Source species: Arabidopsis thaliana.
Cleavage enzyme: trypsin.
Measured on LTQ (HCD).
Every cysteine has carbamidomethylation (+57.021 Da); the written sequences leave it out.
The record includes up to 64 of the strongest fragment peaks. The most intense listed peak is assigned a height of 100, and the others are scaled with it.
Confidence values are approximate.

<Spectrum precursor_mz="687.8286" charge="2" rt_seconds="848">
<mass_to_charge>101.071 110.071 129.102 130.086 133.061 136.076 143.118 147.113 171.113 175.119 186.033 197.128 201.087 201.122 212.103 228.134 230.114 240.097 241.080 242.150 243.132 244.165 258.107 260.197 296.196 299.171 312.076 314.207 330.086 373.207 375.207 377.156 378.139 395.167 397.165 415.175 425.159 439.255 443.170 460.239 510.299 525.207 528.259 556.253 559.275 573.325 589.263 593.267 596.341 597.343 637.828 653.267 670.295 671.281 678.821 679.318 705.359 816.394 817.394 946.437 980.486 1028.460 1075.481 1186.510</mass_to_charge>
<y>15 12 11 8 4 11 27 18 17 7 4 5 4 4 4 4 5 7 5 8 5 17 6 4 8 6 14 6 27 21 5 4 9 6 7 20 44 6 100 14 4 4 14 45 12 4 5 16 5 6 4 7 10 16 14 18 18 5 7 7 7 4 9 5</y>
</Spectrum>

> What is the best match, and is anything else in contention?
1. QEHFQPTCSIK, 99%

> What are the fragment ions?
147.11 -> y1; 260.20 -> y2; 705.36 -> y6; 980.49 -> y8; 559.28 -> y9++; 258.11 -> b2; 395.17 -> b3; 670.30 -> b5; 129.10 -> y1-H2O; 130.09 -> y1-NH3; 816.39 -> y7-NH3; 240.10 -> b2-H2O; 241.08 -> b2-NH3; 377.16 -> b3-H2O; 378.14 -> b3-NH3; 525.21 -> b4-NH3; 653.27 -> b5-NH3; 101.07 -> a1; 230.11 -> a2; 678.82 -> prec-H2O++; 679.32 -> prec-NH3++; 110.07 -> imm H
Looks chimeric with: AVQEEDELSPEK (2+), giving 171.11 -> b2; 299.17 -> b3; 373.21 -> y3; 460.24 -> y4; 573.33 -> y5; 817.39 -> y7; 946.44 -> y8; 1075.48 -> y9